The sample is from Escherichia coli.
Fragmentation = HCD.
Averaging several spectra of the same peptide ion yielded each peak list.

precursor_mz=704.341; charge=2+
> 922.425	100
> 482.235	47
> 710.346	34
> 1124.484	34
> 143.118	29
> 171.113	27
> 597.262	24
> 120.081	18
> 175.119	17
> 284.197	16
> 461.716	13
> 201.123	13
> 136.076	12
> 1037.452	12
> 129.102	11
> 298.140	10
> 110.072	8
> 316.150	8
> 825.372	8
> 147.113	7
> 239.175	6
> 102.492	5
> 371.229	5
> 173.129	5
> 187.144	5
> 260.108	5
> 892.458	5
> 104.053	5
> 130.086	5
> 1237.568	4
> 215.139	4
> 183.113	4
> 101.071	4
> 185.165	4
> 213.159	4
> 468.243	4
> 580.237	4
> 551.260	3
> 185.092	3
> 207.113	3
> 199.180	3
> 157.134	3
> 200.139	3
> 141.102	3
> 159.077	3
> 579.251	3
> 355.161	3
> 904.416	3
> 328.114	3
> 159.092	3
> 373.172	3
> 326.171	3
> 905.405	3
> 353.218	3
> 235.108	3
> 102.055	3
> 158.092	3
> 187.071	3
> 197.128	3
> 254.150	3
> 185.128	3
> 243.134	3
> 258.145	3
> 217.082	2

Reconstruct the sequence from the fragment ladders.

Charge 2+ and m/z 704.341 put the neutral mass of the precursor at 1406.667 Da.

y ladder (C-terminus first), start = water + proton (19.018):
y1 175.119: +156.101 = R
y ion 482.235: +307.116 = residues left unassigned
y ion 597.262: +115.027 = a mass that would fit D
y ion 710.346: +113.084 = L/I
y ion 825.372: +115.026 = D
y ion 922.425: +97.053 = P
y ion 1037.452: +115.027 = D
y ion 1124.484: +87.032 = S
y ion 1237.568: +113.084 = L/I
Whole peptide (MH+) minus the last y ion: 170.11 = tentatively A + V, or G + L/I, order unknown

We read the b series from the N-terminus, starting from a proton (1.007):
b2 171.113: +170.106 = tentatively A + V, or G + L/I, order unknown
b3 284.197: +113.084 = L/I
b4 371.229: +87.032 = S

Partial sequence: [gap 170.106]LSDPDL[gap 115.027][gap 307.116]R. L is written for L/I.

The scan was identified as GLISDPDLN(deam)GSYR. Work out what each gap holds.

170.106 Da is GL, whose residues add up to 170.106.
115.027 Da is N(deam), whose residues add up to 115.027.
307.116 Da is GSY, whose residues add up to 307.117.
Whole peptide: calculated 1406.668 Da, measured 1406.667.

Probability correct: 99%
Assignments:
m/z 922.43: y8
m/z 482.24: y4
m/z 710.35: y6
m/z 1124.48: y10
m/z 143.12: a2
m/z 171.11: b2
m/z 597.26: y5
m/z 175.12: y1
m/z 284.20: b3
m/z 461.72: y8²⁺
m/z 201.12: internal-IS
m/z 136.08: immonium Y
m/z 1037.45: y9
m/z 298.14: internal-ISD-H2O
m/z 316.15: internal-ISD
m/z 825.37: y7
m/z 371.23: b4
m/z 173.13: internal-IS-CO
m/z 1237.57: y11
m/z 183.11: internal-IS-H2O
m/z 468.24: b5-H2O
m/z 580.24: y5-NH3
m/z 579.25: y5-H2O
m/z 904.42: y8-H2O
m/z 328.11: internal-DPD
m/z 373.17: internal-LN(deam)GS
m/z 326.17: internal-PDL
m/z 905.41: y8-NH3
m/z 353.22: b4-H2O
m/z 158.09: y1-NH3